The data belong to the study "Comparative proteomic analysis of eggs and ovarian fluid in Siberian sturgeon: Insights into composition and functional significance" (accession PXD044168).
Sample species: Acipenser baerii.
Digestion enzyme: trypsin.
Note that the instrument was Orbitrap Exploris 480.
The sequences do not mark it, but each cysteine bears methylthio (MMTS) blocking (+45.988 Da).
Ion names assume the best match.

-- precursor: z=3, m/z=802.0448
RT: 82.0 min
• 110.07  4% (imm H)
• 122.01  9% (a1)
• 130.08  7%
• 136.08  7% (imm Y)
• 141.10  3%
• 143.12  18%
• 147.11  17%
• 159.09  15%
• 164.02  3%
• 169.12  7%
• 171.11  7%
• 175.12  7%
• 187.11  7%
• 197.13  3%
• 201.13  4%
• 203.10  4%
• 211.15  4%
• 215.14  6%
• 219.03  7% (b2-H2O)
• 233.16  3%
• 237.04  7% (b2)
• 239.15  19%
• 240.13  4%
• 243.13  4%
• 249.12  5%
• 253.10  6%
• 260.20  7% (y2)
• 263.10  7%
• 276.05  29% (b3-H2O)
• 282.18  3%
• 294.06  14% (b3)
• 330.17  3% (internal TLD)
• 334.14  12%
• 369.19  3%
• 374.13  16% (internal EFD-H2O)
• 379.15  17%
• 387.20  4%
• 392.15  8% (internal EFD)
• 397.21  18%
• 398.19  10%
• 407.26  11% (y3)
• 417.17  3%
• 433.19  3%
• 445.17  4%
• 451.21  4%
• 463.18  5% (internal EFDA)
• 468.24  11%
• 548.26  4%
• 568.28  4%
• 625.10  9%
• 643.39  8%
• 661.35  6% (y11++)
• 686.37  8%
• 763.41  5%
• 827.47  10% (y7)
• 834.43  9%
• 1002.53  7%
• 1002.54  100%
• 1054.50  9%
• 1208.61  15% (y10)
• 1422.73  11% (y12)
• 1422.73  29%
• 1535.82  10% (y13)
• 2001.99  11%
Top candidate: CSGIEFDAITLDEHGVTYFIK (90%)
Molecular formula: C108H162N24O34S2 | Mass error: -0.0 ppm | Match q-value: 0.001 | Precursor neutral mass: 2403.113 Da